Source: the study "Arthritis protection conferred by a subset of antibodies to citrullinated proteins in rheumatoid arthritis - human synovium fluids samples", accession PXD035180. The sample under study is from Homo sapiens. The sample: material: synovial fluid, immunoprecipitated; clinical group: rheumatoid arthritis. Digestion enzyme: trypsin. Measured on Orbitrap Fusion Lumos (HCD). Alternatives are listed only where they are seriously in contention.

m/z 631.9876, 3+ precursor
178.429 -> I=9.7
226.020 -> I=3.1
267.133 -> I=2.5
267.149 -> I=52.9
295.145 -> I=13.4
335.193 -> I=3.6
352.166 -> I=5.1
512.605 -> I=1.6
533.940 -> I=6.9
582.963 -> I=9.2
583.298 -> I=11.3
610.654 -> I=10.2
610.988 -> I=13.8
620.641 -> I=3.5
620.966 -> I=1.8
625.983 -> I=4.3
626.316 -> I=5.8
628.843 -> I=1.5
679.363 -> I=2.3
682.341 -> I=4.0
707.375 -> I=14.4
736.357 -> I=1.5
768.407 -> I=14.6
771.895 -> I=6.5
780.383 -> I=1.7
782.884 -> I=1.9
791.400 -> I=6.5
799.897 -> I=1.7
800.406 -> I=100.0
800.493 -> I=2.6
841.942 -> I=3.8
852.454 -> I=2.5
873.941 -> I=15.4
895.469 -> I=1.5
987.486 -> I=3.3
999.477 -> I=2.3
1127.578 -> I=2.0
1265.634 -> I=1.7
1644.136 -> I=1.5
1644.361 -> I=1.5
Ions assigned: 335.19 = y(3) +STK; 682.34 = y(6) +AFE; 852.45 = y(8) +GL; 999.48 = y(9) +M[+15.9949]; 1127.58 = y(10) +K; 707.38 = y(13) 2+ +GTK; 771.90 = y(14) 2+ +E; 800.41 = y(15) 2+ +G; 533.94 = y(15) 3+; 873.94 = y(16) 2+ +F; 582.96 = y(16) 3+; 295.15 = b(2) +FF; 352.17 = b(3) +G; 895.47 = b(8); 780.38 = b(14) 2+; 768.41 = y(15)-CH4SO 2+; 791.40 = y(15)-H2O 2+; 841.94 = y(16)-CH4SO 2+; 1265.63 = b(12)-H2O; 267.15 = a(2); 610.65 = prec-CH4SO 3+; 625.98 = prec-H2O 3+; 626.32 = prec-NH3 3+; 583.30 = y(16) 3+ iso1; 610.99 = prec-CH4SO 3+ iso1
Suggested sequence: FFGEGTKKM[+15.9949]GLAFESTK
Confidence: 99%
Next best: none found
Chemical formula: C86H132N20O26S | Theoretical neutral mass: 1892.9342 Da | Backbone bonds with an ion: 9 of 16 | Organism: Homo sapiens | Residues whose order the peaks leave open: G5-K7, G10-L11, A12-E14, S15-K17